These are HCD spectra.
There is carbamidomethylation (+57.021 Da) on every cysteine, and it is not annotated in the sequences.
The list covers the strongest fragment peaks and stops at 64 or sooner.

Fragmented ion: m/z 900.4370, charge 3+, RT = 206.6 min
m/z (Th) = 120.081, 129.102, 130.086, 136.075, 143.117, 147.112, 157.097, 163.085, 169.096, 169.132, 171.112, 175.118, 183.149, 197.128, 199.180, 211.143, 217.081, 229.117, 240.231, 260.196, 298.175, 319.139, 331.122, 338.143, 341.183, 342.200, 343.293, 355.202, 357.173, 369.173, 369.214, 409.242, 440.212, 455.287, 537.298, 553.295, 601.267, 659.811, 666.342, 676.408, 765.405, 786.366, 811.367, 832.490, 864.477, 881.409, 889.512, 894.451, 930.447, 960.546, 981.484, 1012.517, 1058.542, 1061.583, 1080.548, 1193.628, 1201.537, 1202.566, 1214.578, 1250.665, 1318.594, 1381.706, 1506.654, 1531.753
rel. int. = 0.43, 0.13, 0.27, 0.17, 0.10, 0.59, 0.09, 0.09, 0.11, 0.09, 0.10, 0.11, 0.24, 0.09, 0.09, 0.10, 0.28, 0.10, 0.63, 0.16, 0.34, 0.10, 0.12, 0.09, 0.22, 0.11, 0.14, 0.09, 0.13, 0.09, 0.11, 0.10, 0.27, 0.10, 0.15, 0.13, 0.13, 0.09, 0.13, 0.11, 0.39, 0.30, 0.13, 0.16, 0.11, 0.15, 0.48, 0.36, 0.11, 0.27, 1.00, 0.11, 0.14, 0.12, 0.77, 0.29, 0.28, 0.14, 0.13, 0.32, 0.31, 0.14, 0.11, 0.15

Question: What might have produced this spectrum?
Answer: DGPVALEESYSAVMGIVSEVEQYVK
How sure: high, 99%

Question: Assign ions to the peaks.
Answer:
981.484 → y8
1080.548 → y9
147.112 → y1
765.405 → y6
894.451 → y7
1250.665 → y11
1318.594 → b13
1193.628 → y10
217.081 → int ES
1201.537 → b12-H2O
440.212 → b5
130.086 → y1-NH3
136.075 → Y immonium
537.298 → y4
1381.706 → y12
811.367 → b8
553.295 → b6
666.342 → y5
357.173 → int VEQ
129.102 → y1-H2O
1506.654 → b15
409.242 → y3
143.117 → int VA-CO
171.112 → int VA
229.117 → int EV
169.132 → int PV-CO
369.173 → b4
197.128 → int PV

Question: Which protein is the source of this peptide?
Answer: Cytoplasmic dynein 1 heavy chain 1 (DYNC1H1, Q14204), residues 1028 to 1052.

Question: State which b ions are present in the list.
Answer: b4, b5, b6, b8, b13 and b15.

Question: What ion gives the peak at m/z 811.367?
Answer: Ion b8 is the peak at m/z 811.367: the first 8 residues (DGPVALEE), charge 1+.

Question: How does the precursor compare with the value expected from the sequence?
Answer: Computed m/z 900.4422, giving -5.8 ppm error.